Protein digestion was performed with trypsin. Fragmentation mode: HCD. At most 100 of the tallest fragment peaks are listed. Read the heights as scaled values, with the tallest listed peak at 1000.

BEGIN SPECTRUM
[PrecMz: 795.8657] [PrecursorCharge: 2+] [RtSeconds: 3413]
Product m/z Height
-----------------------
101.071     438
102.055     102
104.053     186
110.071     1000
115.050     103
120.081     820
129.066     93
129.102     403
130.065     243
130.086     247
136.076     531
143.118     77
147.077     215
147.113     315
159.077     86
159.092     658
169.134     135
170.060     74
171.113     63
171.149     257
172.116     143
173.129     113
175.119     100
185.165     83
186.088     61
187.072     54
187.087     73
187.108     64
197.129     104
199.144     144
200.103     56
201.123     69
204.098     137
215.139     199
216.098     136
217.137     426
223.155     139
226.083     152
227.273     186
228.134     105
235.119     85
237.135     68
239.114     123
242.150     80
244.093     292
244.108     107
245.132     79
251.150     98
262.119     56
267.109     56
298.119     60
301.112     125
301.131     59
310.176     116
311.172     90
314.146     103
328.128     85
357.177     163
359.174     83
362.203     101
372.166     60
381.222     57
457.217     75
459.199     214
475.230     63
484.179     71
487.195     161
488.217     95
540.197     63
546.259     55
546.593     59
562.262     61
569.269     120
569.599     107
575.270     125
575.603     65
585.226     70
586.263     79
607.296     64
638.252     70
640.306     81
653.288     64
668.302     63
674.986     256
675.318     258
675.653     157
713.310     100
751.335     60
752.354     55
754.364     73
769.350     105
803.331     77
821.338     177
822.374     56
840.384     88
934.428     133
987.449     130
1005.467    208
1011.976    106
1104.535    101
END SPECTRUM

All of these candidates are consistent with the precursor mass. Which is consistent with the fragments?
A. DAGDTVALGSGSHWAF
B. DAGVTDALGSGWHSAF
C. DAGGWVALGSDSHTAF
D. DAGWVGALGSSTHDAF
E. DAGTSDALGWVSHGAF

Answer: C
The b and y ions that match come to 3 for A, 3 for B, 11 for C, 7 for D and 3 for E.

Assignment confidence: high
Peak assignments:
110.07	immonium H
120.08	immonium F
159.08	a2
159.09	immonium W
186.09	int AGG
187.07	b2
216.10	a3
226.08	b3-H2O
242.15	int ALG
244.09	b3
301.11	b4
301.13	int GGW
372.17	int AGGW
457.22	y4-H2O
459.20	a5
475.23	y4
487.20	b5
562.26	y5
586.26	b6
803.33	y8-H2O
821.34	y8
934.43	y9
987.45	y10-H2O
1005.47	y10
1104.54	y11